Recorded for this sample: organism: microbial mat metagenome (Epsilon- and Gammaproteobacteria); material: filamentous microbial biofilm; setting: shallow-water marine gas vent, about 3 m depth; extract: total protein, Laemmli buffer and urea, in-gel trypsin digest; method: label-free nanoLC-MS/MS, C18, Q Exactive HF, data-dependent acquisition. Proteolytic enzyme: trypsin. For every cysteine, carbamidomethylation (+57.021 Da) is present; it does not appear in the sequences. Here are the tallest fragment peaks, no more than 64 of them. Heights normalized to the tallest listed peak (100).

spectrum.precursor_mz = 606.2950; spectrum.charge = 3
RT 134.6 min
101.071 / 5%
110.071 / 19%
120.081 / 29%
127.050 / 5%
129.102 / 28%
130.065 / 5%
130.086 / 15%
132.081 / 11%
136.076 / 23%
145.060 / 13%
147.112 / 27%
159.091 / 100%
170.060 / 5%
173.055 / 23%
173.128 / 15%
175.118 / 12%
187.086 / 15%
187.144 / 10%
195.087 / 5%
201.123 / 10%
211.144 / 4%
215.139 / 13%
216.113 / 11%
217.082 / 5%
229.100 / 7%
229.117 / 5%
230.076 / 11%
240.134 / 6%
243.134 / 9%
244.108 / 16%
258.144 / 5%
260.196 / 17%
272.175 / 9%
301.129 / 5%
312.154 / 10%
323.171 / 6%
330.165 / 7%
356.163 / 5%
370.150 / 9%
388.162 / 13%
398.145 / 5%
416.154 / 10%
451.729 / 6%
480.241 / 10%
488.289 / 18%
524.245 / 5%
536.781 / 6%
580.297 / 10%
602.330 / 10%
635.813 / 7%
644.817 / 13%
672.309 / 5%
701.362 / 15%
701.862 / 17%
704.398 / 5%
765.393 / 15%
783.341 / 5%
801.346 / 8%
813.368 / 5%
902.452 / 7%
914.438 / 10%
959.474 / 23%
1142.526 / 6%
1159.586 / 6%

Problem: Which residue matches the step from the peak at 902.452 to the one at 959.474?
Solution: Subtraction gives 57.022, which matches the residue mass of glycine (G) (57.021).

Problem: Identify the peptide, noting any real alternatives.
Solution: DGGWIESIGHYNPMIK
Match confidence: very high
Next best: none

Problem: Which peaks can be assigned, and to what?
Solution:
* 147.112 = y(1)+ +K
* 260.196 = y(2)+ +I
* 488.289 = y(4)+ +PM
* 602.330 = y(5)+ +N
* 765.393 = y(6)+ +Y
* 902.452 = y(7)+ +H
* 451.729 = y(7)++
* 959.474 = y(8)+ +G
* 480.241 = y(8)++
* 536.781 = y(9)++ +I
* 1159.586 = y(10)+ +S
* 580.297 = y(10)++
* 644.817 = y(11)++ +E
* 701.362 = y(12)++ +I
* 173.055 = b(2)+ +DG
* 230.076 = b(3)+ +G
* 416.154 = b(4)+ +W
* 129.102 = y(1)-H2O+
* 130.086 = y(1)-NH3+
* 635.813 = y(11)-H2O++
* 398.145 = b(4)-H2O+
* 145.060 = a(2)+
* 388.162 = a(4)+
* 173.128 = internal SI-CO
* 195.087 = internal GH
* 201.123 = internal SI
* 215.139 = internal IE-CO
* 216.113 = internal GW-CO
* 217.082 = internal ES
* 229.100 = internal PM
* 240.134 = internal SIG-H2O
* 243.134 = internal IE
* 244.108 = internal GW
* 258.144 = internal SIG
* 301.129 = internal HY
* 312.154 = internal IES-H2O
* 330.165 = internal IES
* 110.071 = imm. H
* 136.076 = imm. Y
* 159.091 = imm. W
* 701.862 = y(12)++ isotope